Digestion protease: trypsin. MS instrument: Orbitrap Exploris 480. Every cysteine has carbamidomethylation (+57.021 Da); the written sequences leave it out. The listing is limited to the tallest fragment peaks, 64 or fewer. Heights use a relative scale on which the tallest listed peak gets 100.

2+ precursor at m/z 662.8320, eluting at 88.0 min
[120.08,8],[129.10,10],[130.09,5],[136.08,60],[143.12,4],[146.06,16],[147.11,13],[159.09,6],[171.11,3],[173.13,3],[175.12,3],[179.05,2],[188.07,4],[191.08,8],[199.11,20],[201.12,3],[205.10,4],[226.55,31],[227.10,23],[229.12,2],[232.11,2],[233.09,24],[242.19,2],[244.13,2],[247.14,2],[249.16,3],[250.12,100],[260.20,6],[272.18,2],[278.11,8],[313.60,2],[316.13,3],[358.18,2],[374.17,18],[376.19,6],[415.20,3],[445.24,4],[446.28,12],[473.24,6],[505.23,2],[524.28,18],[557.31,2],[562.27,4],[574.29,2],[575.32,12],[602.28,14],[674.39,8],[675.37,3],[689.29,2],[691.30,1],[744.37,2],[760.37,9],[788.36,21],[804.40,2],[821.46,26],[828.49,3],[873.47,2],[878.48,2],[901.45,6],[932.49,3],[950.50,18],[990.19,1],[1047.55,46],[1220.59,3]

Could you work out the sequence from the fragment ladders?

The precursor, m/z 662.8320 with charge state 2+, has neutral mass 1323.649 Da.

y series | from C-terminus | start H2O + H+ (19.018):
y1 147.11: +128.09 = K
y2 260.20: +113.09 = L/I
y3 446.28: +186.08 = W
y4 575.32: +129.04 = E
y5 674.39: +99.07 = V
y6 821.46: +147.07 = F
y7 950.50: +129.04 = E
y8 1047.55: +97.05 = P
Delta mass, final y ion to intact peptide (MH+): 277.11 = a gap that could be N + Y

These steps get as far as <277.11>PEFVEWLK, leaving the gaps open. L is written for L/I.

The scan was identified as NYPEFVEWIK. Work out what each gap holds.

The gap of 277.11 is NY, calculated 277.106.
Peptide mass: 1323.650 Da (calculated).

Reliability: confident
Annotated peaks: {"imm(F)": 120.08, "y1-H2O": 129.10, "y1-NH3": 130.09, "imm(Y)": 136.08, "y1": 147.11, "imm(W)": 159.09, "internal-PE-CO": 199.11, "internal-VE-CO": 201.12, "internal-PE": 227.10, "internal-VE": 229.12, "y2-H2O": 242.19, "internal-FV": 247.14, "a2": 250.12, "y2": 260.20, "b2": 278.11, "internal-EW": 316.13, "internal-EFV-H2O": 358.18, "internal-PEF": 374.17, "internal-EFV": 376.19, "internal-VEW": 415.20, "y3": 446.28, "internal-PEFV": 473.24, "y8(2+)": 524.28, "y4-H2O": 557.31, "internal-FVEW": 562.27, "y4": 575.32, "internal-PEFVE": 602.28, "y5": 674.39, "internal-PEFVEW": 788.36, "y6": 821.46, "y7-H2O": 932.49, "y7": 950.50, "y8": 1047.55}